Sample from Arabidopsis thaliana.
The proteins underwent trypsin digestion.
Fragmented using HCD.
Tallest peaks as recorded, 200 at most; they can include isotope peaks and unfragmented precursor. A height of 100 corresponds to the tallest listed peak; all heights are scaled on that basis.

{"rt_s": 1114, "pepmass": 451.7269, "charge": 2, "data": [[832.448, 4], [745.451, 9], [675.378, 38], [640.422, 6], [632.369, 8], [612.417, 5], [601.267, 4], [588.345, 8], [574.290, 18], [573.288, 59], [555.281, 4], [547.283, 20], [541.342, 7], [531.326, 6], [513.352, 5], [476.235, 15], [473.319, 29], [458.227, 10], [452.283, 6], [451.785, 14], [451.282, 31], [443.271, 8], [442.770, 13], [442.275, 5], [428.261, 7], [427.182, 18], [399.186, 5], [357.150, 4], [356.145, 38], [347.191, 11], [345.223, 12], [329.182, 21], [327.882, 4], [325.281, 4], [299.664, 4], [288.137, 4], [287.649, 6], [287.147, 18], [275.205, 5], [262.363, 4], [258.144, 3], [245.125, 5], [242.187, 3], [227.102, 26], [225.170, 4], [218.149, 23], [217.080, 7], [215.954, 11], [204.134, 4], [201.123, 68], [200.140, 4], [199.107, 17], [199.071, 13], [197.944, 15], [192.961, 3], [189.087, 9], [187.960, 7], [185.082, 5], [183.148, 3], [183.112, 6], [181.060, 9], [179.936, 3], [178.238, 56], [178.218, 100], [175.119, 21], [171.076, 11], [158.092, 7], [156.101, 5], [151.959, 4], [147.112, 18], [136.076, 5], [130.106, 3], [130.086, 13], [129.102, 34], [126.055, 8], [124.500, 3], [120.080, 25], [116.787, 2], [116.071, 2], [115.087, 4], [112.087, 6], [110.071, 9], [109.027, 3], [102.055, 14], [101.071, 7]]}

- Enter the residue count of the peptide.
  Its length is 8 residues.

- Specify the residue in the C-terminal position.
  That is lysine (K).

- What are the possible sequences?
  ESLPEEAK (99%)

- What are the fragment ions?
  102.055: a_1, 129.102: y_1-H2O, 130.086: y_1-NH3, 130.106: y_1-H2O isotope, 147.112: y_1, 189.087: a_2, 199.071: b_2-H2O, 200.140: y_2-H2O, 201.123: y_2-NH3, 217.080: b_2, 218.149: y_2, 287.147: y_5++, 287.649: y_5++ isotope, 329.182: y_3-H2O, 347.191: y_3, 356.145: PEE internal, 357.150: PEE internal isotope, 427.182: PEEA internal, 458.227: y_4-H2O, 476.235: y_4, 555.281: y_5-H2O, 573.288: y_5, 574.290: y_5 isotope
Another precursor seems to contribute: RLTGIVSR [z=2] - 175.119: y_1, 428.261: b_4, 531.326: y_5, 541.342: b_5, 632.369: y_6, 745.451: y_7